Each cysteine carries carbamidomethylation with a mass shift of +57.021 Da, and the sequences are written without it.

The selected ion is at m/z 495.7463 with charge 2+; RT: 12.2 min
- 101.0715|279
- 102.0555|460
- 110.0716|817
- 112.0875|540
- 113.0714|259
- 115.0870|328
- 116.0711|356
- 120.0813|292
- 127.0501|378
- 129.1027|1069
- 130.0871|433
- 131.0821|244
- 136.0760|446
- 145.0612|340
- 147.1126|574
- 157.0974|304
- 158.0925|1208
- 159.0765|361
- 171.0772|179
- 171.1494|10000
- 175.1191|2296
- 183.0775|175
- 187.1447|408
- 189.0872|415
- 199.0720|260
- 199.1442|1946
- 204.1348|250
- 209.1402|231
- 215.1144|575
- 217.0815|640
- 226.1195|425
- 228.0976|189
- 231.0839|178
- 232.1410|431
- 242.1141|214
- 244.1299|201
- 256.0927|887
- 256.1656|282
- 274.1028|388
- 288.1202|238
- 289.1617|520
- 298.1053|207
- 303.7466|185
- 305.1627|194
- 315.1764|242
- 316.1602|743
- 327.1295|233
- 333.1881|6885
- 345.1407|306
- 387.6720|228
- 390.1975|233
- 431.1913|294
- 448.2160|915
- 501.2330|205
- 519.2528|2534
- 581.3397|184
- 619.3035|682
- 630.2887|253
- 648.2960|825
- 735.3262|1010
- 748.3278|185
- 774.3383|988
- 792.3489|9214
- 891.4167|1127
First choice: VVGSEADTGR
How sure: 99%
Modified residues: none; Formula: C39H67N13O17; Precursor mass error: +0.3 ppm; Bonds covered: 9 of 9; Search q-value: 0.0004; Observed mass: 989.478 Da
Labelled peaks:
- 101.0715|279 (n/a)
- 102.0555|460 (E immonium)
- 110.0716|817 (n/a)
- 112.0875|540 (R-NH3 immonium)
- 113.0714|259 (n/a)
- 115.0870|328 (n/a)
- 116.0711|356 (n/a)
- 120.0813|292 (n/a)
- 127.0501|378 (internal GS-H2O)
- 129.1027|1069 (internal VG-CO)
- 130.0871|433 (n/a)
- 131.0821|244 (internal TG-CO)
- 136.0760|446 (n/a)
- 145.0612|340 (internal GS)
- 147.1126|574 (n/a)
- 157.0974|304 (internal VG)
- 158.0925|1208 (y1-NH3)
- 159.0765|361 (internal TG)
- 171.0772|179 (n/a)
- 171.1494|10000 (a2)
- 175.1191|2296 (y1)
- 183.0775|175 (n/a)
- 187.1447|408 (n/a)
- 189.0872|415 (internal SE-CO)
- 199.0720|260 (internal SE-H2O)
- 199.1442|1946 (b2)
- 204.1348|250 (n/a)
- 209.1402|231 (n/a)
- 215.1144|575 (y2-NH3)
- 217.0815|640 (internal SE)
- 226.1195|425 (internal VGS-H2O)
- 228.0976|189 (n/a)
- 231.0839|178 (n/a)
- 232.1410|431 (y2)
- 242.1141|214 (n/a)
- 244.1299|201 (internal VGS)
- 256.0927|887 (internal GSE-H2O)
- 256.1656|282 (b3)
- 274.1028|388 (internal GSE)
- 288.1202|238 (internal SEA)
- 289.1617|520 (n/a)
- 298.1053|207 (n/a)
- 303.7466|185 (n/a)
- 305.1627|194 (n/a)
- 315.1764|242 (y3-H2O)
- 316.1602|743 (y3-NH3)
- 327.1295|233 (n/a)
- 333.1881|6885 (y3)
- 345.1407|306 (internal GSEA)
- 387.6720|228 (y8-H2O^2)
- 390.1975|233 (n/a)
- 431.1913|294 (y4-NH3)
- 448.2160|915 (y4)
- 501.2330|205 (n/a)
- 519.2528|2534 (y5)
- 581.3397|184 (n/a)
- 619.3035|682 (n/a)
- 630.2887|253 (y6-H2O)
- 648.2960|825 (y6)
- 735.3262|1010 (y7)
- 748.3278|185 (n/a)
- 774.3383|988 (y8-H2O)
- 792.3489|9214 (y8)
- 891.4167|1127 (y9)

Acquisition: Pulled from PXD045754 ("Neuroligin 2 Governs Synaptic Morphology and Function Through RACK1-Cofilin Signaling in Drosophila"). Sample species: Drosophila melanogaster. Sample details: extract: affinity pull-down. The digest was prepared with trypsin. MS2 spectra: HCD, acquired on Q Exactive.